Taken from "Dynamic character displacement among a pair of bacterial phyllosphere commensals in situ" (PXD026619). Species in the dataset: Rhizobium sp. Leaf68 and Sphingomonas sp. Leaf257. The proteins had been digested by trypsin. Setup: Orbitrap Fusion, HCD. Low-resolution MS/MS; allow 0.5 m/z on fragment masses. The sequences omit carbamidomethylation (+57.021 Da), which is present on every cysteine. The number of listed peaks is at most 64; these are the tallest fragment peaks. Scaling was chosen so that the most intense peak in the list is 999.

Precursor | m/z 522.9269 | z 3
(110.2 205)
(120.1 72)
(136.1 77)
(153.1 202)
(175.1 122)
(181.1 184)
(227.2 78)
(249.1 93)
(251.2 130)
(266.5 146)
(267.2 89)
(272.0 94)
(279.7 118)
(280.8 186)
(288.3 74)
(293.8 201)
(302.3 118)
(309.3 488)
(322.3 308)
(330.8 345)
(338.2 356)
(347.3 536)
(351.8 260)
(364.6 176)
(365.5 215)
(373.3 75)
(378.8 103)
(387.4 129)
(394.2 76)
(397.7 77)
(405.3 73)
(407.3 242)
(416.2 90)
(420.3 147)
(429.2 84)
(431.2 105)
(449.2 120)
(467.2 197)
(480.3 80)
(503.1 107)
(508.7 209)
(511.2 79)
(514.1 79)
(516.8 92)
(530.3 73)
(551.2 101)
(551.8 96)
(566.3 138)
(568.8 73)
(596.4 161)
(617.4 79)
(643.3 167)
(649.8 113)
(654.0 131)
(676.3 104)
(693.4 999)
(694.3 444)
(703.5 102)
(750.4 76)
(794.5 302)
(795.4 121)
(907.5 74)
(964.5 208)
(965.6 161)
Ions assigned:
175.1 y1
338.2 y2
467.2 y3
596.4 y4
693.4 y5
794.5 y6
397.7 y6^2
907.5 y7
964.5 y8
181.1 b1
302.3 b5^2
330.8 b6^2
387.4 b7^2
676.3 y5-NH3
153.1 a1
347.3 y5^2 or b3-H2O
551.2 b10^2 or y9^2
110.2 H immonium
136.1 Y immonium
694.3 y5 isotope
795.4 y6 isotope
965.6 y8 isotope
Peptide call: [Carbamyl]-HLATHGLTPEEYR (prob. 0.70)
Measured neutral mass: 1565.759 Da